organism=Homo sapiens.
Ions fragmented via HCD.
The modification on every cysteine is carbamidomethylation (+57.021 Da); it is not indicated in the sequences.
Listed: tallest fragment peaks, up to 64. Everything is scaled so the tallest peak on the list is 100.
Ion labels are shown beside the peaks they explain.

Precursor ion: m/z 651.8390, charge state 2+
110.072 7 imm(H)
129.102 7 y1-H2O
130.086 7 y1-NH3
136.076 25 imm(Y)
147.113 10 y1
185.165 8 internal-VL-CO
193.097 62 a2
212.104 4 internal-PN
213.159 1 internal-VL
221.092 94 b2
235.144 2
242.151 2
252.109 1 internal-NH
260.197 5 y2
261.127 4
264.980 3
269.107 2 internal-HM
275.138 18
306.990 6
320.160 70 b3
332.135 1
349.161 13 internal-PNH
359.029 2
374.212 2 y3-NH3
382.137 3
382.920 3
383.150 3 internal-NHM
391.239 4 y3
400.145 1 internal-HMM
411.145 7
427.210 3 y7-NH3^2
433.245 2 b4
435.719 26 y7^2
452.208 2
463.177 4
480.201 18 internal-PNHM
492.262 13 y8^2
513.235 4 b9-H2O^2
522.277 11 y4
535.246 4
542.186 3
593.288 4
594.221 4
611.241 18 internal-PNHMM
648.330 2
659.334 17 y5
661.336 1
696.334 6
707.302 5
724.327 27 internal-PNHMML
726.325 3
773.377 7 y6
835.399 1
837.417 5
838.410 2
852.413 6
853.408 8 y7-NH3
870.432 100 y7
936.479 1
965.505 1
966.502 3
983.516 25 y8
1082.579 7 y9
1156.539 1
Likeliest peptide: GYVLPNHMMLK, 0.99
Formula: C59H95N15O14S2 | Theoretical neutral mass: 1301.6624 Da | Precursor mass error: +0.8 ppm | Intensity explained: 85% | Backbone bonds with an ion: 9 of 10 | Source protein: Exosome complex component 10 (EXOSC10, Q01780) | Location: 529-539 | Species: Homo sapiens | Precursor neutral mass: 1301.663 Da | Order taken from the database: G1-Y2